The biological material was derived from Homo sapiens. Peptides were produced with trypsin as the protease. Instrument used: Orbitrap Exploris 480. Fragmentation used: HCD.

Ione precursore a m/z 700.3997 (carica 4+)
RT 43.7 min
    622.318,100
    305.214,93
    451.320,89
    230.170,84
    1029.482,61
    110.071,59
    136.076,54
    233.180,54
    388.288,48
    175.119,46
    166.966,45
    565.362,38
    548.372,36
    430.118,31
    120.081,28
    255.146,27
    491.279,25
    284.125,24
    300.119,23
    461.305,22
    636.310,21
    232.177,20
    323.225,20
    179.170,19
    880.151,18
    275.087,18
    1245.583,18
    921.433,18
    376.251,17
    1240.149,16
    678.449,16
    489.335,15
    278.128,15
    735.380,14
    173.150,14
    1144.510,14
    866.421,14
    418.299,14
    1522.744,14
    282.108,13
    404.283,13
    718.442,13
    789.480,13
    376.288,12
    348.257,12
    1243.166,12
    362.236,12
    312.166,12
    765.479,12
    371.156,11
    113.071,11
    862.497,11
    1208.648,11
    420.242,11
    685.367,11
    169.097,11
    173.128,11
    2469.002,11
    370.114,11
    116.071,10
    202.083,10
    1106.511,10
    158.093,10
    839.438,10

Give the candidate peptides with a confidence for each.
{"(tmtpro)-GVK(tmtpro)IDK(tmtpro)TDYMVGSYGPR": 0.99}

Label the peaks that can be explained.
136.076 is imm Y | 158.093 is y1-NH3 | 175.119 is y1 | 255.146 is y2-NH3 | 305.214 is intact tag | 312.166 is y3-NH3 | 362.236 is b1 | 461.305 is b2 | 636.310 is y6 | 735.380 is y7 | 839.438 is y12(2+) | 866.421 is y8 | 1029.482 is y9 | 1144.510 is y10